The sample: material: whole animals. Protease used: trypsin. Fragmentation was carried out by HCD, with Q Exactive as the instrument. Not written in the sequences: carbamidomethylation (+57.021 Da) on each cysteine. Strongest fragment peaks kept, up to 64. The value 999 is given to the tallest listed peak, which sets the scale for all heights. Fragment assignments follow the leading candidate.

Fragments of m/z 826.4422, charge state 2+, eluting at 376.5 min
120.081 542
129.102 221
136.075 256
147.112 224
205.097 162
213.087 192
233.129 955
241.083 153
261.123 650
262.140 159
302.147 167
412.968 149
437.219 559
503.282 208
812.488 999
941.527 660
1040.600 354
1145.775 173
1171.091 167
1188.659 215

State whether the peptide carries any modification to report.
No, none.

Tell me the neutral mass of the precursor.
Take the m/z, subtract 1.00728, multiply what remains by 2, and you get 1650.870 Da.

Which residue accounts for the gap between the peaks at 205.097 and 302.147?
The distance between the peaks is 97.050, which fits the residue mass of proline (P), 97.053.

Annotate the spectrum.
y1 147.112
y2 262.140
y5 503.282
y8 812.488
y9 941.527
y10 1040.600
b2 205.097
b3 302.147
y1-H2O 129.102
int(PY-CO) 233.129
int(PY) 261.123
immonium F 120.081
immonium Y 136.075

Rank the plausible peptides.
FGPYFVEPVIAGLDK [99%]

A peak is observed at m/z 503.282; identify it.
The peak at m/z 503.282 comes from y5, that is, the last 5 residues (AGLDK), charge 1+.

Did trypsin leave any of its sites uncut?
Zero.

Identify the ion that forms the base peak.
Assignment for m/z 812.488: y8, i.e. the last 8 residues (PVIAGLDK), charge 1+.